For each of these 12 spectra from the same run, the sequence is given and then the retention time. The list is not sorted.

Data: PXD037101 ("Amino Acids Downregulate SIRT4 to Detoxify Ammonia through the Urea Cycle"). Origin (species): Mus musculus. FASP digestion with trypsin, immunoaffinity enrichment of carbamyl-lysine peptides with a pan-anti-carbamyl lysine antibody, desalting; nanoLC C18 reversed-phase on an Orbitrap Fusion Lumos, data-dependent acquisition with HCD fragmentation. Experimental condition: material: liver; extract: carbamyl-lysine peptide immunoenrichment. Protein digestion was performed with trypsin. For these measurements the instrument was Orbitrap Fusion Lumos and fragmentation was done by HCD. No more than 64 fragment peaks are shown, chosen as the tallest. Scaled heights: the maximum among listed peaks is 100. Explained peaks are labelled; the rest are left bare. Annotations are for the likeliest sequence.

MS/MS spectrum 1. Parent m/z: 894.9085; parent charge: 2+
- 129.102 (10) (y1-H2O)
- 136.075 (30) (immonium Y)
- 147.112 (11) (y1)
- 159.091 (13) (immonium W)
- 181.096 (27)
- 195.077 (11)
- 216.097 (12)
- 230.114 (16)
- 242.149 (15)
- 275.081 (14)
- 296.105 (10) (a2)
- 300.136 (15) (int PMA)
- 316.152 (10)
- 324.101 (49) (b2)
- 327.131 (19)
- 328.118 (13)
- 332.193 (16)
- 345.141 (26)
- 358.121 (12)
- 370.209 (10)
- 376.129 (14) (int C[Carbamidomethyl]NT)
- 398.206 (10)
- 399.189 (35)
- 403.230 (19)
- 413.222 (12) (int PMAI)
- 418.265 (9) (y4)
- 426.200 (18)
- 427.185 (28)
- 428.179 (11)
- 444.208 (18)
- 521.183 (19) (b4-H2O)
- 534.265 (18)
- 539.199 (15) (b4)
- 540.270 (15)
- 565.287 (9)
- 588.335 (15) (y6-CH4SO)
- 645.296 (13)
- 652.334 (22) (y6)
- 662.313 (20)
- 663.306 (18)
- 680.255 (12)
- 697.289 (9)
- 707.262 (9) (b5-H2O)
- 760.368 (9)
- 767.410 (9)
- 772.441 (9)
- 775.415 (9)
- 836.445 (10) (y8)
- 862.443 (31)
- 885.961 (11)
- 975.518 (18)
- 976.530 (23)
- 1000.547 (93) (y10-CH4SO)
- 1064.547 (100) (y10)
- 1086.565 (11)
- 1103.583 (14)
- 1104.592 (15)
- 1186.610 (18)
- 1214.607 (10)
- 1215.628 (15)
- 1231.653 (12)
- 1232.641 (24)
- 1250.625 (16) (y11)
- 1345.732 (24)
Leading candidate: YC[Carbamidomethyl]NTWPMAISM[Oxidation]LASK
Confidence: 99%
Looks chimeric with: QTDVLQQLSIQMANAK (2+), giving b2 230.114, y3 332.193, b3 345.141, y4 403.230, b4 444.208, y7 775.415, y8 862.443, y10 1103.583, y11 1231.653
Recorded at 48.8 min

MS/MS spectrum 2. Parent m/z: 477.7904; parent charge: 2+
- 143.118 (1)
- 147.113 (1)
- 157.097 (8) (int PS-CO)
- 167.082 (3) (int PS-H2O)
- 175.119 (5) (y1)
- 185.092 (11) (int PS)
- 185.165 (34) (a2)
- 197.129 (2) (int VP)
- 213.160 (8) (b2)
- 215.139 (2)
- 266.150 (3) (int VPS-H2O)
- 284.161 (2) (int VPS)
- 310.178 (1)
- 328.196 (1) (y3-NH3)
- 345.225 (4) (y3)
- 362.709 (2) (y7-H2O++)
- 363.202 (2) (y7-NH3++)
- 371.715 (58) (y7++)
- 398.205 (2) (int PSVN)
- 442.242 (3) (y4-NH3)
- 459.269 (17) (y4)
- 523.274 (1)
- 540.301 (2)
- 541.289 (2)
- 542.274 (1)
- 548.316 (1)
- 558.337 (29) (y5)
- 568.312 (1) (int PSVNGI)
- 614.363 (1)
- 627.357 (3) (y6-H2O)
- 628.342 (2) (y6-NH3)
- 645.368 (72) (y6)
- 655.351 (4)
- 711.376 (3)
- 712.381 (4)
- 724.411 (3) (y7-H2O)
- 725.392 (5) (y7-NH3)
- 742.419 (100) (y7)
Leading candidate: LVPSVNGIR
Confidence: 99%
Recorded at 30.8 min

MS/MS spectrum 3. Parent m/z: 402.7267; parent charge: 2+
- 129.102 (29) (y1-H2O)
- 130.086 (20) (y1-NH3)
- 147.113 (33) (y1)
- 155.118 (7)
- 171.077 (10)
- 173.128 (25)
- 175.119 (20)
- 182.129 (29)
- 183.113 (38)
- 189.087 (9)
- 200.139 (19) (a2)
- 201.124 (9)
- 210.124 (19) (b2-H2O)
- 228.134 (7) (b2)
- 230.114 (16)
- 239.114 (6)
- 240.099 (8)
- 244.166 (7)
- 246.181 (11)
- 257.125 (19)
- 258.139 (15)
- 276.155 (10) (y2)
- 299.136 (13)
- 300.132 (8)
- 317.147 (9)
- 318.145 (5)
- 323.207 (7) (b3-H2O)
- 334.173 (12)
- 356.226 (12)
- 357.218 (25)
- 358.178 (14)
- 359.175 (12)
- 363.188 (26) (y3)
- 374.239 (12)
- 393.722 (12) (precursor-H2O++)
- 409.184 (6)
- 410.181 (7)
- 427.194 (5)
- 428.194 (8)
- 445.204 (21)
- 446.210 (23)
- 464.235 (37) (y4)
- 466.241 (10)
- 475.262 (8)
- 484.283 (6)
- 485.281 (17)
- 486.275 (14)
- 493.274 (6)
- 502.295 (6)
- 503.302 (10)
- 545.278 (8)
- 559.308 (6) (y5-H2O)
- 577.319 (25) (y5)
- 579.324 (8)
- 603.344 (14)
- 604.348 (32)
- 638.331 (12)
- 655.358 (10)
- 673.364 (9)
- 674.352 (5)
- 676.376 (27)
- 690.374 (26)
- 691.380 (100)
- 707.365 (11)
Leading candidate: QVLTSEK
Confidence: 99%
Recorded at 15.1 min

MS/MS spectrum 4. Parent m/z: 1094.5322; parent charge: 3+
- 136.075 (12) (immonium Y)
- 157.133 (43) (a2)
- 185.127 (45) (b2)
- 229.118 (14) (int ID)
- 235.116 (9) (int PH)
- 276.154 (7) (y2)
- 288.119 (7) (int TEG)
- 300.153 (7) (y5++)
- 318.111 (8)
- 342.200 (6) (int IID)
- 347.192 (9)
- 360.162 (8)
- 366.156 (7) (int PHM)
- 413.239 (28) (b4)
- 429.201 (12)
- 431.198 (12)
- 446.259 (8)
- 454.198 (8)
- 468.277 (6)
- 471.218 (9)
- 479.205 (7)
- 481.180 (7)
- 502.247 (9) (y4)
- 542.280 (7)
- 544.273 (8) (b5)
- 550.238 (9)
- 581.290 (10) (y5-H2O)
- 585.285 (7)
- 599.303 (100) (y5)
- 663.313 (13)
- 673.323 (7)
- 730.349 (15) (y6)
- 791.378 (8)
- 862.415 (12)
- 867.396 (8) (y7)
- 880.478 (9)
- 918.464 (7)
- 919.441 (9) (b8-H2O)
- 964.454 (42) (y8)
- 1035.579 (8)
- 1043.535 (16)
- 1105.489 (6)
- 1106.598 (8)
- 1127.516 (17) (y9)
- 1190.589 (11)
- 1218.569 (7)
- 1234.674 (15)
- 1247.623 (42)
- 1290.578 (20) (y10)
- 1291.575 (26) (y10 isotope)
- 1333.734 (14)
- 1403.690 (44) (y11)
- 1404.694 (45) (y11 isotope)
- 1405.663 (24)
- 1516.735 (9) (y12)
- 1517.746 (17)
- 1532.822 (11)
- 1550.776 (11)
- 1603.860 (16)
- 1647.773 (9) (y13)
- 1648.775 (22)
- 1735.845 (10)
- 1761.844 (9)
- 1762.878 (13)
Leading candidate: AIIDMYTEGVADLEIMILYYPHMPPEEK
Confidence: 99%
Recorded at 57.3 min

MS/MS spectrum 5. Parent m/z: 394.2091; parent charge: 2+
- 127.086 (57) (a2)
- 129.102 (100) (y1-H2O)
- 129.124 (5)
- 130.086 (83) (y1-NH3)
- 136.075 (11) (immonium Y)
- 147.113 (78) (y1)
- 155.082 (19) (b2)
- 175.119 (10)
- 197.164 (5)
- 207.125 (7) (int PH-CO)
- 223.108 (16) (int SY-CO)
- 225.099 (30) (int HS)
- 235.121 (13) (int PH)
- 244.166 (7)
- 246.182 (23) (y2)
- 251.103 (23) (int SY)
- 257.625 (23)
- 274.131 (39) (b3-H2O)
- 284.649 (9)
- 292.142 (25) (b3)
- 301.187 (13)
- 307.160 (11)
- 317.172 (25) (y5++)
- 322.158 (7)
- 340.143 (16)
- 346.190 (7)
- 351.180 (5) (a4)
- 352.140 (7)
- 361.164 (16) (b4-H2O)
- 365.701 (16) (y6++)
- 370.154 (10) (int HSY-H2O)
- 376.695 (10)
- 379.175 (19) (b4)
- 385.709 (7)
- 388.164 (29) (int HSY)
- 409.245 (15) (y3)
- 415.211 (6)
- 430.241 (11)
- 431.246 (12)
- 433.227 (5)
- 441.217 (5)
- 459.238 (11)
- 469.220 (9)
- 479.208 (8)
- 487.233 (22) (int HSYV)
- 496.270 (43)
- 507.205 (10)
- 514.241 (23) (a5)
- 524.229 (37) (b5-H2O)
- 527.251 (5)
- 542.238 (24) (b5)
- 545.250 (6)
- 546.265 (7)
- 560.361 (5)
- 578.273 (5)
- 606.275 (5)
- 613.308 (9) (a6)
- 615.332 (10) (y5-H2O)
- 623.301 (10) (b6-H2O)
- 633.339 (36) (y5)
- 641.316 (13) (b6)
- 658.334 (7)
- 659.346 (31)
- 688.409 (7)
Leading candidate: GPHSYVK
Confidence: 99%
Recorded at 2.3 min

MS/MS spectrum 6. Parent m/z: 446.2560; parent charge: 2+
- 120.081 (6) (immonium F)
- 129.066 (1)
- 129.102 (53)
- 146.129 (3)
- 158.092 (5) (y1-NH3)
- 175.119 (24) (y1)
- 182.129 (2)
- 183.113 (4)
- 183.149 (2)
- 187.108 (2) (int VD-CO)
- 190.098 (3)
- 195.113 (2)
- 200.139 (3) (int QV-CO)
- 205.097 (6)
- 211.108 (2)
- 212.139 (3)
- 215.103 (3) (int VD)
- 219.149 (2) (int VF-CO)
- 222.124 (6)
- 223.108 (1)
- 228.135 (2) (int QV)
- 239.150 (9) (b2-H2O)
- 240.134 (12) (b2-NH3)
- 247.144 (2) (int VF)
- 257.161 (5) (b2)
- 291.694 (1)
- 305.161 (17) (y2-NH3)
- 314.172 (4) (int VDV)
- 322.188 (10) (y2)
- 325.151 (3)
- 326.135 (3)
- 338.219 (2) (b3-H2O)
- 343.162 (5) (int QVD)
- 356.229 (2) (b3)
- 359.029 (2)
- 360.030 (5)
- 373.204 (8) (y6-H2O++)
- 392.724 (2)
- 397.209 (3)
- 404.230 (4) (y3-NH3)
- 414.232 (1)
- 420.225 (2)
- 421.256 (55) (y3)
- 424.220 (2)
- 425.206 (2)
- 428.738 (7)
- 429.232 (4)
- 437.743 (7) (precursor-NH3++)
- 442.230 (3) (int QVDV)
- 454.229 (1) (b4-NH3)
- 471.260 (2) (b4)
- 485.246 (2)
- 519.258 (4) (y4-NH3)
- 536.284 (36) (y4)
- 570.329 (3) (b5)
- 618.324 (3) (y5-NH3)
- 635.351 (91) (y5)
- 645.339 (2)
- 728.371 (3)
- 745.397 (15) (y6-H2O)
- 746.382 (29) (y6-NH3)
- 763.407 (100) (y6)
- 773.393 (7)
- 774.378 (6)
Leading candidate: KQVDVFR
Confidence: 99%
Recorded at 20.1 min

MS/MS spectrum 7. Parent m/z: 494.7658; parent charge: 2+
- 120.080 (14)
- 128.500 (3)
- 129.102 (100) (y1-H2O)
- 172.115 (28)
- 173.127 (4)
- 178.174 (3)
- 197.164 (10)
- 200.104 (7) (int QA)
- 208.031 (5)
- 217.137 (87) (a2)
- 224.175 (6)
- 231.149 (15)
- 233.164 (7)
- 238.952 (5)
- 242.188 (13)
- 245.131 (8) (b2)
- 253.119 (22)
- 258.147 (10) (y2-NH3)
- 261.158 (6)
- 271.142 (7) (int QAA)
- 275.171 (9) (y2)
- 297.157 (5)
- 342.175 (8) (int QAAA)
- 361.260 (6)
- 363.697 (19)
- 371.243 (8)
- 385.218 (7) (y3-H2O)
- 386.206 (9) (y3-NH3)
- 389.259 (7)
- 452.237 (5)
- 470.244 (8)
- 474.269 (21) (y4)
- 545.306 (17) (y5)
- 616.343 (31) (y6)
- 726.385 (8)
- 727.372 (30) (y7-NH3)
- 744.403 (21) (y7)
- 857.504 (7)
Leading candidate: MIQAAAQQK
Confidence: 99%
Recorded at 17.1 min

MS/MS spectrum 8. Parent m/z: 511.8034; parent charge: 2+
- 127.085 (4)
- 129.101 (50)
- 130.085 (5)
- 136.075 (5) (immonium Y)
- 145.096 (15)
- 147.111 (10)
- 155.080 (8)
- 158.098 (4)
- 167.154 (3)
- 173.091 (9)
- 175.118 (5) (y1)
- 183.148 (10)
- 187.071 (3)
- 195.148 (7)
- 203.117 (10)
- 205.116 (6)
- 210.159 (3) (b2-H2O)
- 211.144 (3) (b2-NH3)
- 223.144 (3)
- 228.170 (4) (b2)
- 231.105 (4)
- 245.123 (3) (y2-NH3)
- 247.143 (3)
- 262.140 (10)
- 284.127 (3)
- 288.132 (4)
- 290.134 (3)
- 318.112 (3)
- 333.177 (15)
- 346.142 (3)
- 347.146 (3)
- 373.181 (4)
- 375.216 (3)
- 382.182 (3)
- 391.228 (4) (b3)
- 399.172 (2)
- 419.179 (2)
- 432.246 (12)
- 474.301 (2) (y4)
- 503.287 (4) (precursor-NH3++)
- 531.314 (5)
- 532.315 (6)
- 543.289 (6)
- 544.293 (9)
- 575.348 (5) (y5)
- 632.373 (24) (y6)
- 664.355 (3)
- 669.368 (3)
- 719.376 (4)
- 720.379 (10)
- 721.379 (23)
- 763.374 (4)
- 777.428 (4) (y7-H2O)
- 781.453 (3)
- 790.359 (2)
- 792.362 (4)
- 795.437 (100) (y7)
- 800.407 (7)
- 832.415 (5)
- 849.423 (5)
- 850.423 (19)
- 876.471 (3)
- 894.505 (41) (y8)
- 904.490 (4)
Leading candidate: KVYGTVLSR
Confidence: 99%
Looks chimeric with: ATEGMVVADK (2+), giving y1 147.111, b2 173.091, y2 262.140, y3 333.177, y4 432.246, y5 531.314, y7 719.376
Recorded at 22.0 min

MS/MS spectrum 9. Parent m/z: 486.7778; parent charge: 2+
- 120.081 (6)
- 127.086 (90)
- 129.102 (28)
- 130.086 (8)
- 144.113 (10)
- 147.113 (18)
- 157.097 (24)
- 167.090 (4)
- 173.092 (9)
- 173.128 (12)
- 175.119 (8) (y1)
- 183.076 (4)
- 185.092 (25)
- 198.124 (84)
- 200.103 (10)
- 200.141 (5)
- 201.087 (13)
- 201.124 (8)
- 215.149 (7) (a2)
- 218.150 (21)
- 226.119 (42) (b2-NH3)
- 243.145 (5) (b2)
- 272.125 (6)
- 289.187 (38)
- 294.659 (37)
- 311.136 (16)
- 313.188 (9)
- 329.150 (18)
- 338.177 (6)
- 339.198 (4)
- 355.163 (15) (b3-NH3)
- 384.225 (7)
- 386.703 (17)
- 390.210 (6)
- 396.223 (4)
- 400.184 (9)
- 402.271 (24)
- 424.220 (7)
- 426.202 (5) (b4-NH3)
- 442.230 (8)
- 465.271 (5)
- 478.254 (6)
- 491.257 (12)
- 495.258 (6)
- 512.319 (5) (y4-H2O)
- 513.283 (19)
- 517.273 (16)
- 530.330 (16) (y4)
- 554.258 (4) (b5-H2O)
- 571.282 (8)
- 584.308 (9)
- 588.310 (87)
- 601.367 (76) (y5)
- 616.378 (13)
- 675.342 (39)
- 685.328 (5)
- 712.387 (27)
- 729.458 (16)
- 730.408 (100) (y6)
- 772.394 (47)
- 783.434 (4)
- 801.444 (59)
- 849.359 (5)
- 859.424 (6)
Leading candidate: KNEAELLR
Confidence: 95%
Looks chimeric with: LSPSPTSQR (2+), giving b2 201.124, y3 390.210, y4 491.257, y5 588.310, y6 675.342, y7 772.394, y8 859.424
Recorded at 17.5 min

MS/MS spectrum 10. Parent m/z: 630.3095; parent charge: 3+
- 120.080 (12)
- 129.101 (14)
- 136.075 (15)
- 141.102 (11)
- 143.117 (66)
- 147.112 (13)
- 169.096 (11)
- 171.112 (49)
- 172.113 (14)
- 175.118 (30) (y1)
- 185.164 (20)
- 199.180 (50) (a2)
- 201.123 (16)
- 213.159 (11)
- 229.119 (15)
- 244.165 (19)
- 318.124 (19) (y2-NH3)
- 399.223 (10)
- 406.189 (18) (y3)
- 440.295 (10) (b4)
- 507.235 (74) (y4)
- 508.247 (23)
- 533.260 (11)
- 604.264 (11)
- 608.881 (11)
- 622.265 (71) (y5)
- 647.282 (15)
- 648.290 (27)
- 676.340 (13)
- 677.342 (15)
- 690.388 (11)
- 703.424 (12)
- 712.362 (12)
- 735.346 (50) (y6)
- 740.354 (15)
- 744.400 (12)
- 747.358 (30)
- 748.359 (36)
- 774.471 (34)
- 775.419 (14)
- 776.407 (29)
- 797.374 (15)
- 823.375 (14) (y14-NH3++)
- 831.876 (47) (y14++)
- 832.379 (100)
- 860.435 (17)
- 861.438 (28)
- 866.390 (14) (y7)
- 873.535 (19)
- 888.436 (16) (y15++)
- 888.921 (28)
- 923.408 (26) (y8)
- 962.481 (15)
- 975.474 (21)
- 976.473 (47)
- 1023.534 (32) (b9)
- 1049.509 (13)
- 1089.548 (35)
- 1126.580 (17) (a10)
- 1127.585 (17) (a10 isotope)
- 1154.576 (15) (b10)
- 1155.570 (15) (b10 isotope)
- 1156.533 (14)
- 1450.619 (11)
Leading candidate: LIGRPWNEGMLDTAC[Carbamidomethyl]R
Confidence: 99%
Recorded at 37.6 min

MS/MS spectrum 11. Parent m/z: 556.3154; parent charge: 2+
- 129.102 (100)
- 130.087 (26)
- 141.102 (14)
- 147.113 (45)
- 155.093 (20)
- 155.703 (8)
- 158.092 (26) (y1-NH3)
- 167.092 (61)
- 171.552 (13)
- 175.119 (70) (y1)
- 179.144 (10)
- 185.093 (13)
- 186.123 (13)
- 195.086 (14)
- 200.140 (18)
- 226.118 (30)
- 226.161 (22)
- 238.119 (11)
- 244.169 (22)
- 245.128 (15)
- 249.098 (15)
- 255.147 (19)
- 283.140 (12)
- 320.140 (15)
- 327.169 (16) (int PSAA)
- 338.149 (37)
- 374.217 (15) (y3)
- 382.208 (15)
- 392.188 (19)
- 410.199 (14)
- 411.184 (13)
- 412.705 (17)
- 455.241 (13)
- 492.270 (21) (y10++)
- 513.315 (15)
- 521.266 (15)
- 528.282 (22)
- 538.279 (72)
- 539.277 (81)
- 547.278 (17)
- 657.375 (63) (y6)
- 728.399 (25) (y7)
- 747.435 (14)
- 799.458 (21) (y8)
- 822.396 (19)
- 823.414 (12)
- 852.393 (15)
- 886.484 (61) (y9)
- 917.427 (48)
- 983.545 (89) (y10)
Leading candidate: KPSAAPVSAQR
Confidence: 99%
Recorded at 14.4 min

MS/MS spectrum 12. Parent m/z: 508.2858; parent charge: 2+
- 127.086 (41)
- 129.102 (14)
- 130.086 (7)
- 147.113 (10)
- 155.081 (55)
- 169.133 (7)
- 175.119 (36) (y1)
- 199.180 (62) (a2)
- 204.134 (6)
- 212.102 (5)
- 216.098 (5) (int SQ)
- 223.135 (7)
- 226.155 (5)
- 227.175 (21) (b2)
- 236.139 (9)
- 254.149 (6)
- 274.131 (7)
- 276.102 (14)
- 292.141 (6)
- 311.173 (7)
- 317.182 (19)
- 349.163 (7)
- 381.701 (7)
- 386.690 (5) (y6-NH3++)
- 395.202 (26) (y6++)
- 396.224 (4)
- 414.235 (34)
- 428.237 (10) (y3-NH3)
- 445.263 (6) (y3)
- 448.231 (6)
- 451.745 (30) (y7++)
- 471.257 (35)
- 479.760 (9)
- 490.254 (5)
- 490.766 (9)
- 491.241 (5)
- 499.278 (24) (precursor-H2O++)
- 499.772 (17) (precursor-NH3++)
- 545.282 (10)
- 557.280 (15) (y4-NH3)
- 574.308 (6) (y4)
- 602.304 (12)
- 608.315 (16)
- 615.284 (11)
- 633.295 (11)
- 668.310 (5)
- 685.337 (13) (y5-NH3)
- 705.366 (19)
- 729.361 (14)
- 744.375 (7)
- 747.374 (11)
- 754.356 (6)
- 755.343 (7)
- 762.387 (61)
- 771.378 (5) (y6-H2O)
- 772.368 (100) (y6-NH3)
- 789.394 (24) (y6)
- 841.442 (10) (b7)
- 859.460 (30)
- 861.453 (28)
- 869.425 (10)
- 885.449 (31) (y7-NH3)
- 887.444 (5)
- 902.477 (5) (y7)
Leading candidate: LLSQENRR
Confidence: 98%
Recorded at 14.1 min